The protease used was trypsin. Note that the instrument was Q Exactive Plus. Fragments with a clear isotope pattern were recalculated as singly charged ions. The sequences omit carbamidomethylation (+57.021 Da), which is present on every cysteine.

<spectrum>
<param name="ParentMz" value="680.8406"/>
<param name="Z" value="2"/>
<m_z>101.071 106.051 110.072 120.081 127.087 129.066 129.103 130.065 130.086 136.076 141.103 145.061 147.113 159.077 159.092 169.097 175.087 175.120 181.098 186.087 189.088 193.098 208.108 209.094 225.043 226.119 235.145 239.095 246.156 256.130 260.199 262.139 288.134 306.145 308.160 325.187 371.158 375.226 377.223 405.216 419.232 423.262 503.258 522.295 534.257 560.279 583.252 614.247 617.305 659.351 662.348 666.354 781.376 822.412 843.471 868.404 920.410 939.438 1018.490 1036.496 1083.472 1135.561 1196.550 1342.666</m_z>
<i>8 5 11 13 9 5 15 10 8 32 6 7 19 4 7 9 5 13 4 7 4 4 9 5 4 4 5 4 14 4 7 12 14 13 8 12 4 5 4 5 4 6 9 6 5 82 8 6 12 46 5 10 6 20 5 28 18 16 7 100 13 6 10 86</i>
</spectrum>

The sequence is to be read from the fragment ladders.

Precursor m/z = 680.8406, charge = 2+, neutral mass = 1359.667 Da.

In the y series, reading runs from the C-terminus and begins at water plus a proton (19.018):
y1 147.113: +128.095 = K
y2 260.199: +113.086 = L/I
y3 423.262: +163.063 = Y
y ion 666.354: +243.092 = a gap consistent with D + Q, or E + N, or G + W
y ion 781.376: +115.022 = D
y ion 868.404: +87.028 = S
y ion 939.438: +71.034 = A
y ion 1036.496: +97.058 = P
y ion 1135.561: +99.065 = V
Delta (MH+ - last y): 225.11 = a gap consistent with P + Q

b series | from N-terminus | start H+ (1.007):
b2 226.119: +225.112 = a gap consistent with P + Q
b3 325.187: +99.068 = V

What the steps support is [225.112]VPASD[243.092]YLK; they leave the rest open. L stands for leucine or isoleucine, which have the same mass.

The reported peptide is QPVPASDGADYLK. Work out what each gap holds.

225.112: QP, 225.111 by calculation
243.092: GAD, 243.086 by calculation
Total: 1359.667 Da calculated, 1359.667 Da from the precursor.

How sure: confident, 99%
Peaks accounted for:
147.113  y(1)+
260.199  y(2)+
423.262  y(3)+
666.354  y(6)+
781.376  y(7)+
868.404  y(8)+
939.438  y(9)+
1036.496  y(10)+
1135.561  y(11)+
226.119  b(2)+
325.187  b(3)+
129.103  y(1)-H2O+
130.086  y(1)-NH3+
1018.490  y(10)-H2O+
208.108  b(2)-H2O+
209.094  b(2)-NH3+
308.160  b(3)-NH3+
405.216  b(4)-NH3+
920.410  b(10)-H2O+
1083.472  b(11)-H2O+
1196.550  b(12)-H2O+
101.071  a(1)+
256.130  PAS internal
371.158  PASD internal
136.076  immonium Y